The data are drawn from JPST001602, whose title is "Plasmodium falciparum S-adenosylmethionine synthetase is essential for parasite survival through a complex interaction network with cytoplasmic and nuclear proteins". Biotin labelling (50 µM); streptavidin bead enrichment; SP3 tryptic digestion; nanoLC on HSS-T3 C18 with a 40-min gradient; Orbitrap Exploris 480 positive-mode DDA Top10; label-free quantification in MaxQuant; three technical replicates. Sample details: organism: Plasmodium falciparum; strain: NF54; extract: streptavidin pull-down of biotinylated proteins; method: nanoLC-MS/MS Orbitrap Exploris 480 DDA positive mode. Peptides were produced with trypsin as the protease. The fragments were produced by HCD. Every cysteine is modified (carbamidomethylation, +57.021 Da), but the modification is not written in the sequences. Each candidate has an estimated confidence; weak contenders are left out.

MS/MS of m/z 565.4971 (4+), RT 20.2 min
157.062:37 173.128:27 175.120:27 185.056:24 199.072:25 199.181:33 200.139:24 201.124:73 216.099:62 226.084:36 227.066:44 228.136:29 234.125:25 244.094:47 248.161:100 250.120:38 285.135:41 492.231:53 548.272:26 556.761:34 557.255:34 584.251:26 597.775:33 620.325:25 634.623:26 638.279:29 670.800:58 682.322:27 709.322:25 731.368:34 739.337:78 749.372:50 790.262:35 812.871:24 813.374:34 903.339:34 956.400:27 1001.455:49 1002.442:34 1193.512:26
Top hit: NENYNFHFSNNEEKDETK (confidence 0.99)
Precursor error: +3.6 ppm | Bonds covered: 10 of 17 | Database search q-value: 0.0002 | Precursor neutral mass: 2257.959 Da | Order not fixed by the main ion series: N1-E2, Y4-N5, S9-E12, D15-E16, T17-K18
Fragment ions:
157.062 37 ?
173.128 27 ?
175.120 27 ?
185.056 24 ?
199.072 25 ?
199.181 33 ?
200.139 24 ?
201.124 73 ?
216.099 62 a2+
226.084 36 b2-H2O+
227.066 44 b2-NH3+
228.136 29 ?
234.125 25 ?
244.094 47 b2+
248.161 100 y2+
250.120 38 ?
285.135 41 internal FH
492.231 53 y4+
548.272 26 ?
556.761 34 ?
557.255 34 ?
584.251 26 ?
597.775 33 ?
620.325 25 y5+
634.623 26 y15+++
638.279 29 ?
670.800 58 y11++
682.322 27 ?
709.322 25 ?
731.368 34 y6-H2O+
739.337 78 y12++
749.372 50 y6+
790.262 35 ?
812.871 24 y13++
813.374 34 y13++ isotope
903.339 34 ?
956.400 27 ?
1001.455 49 ?
1002.442 34 ?
1193.512 26 y10+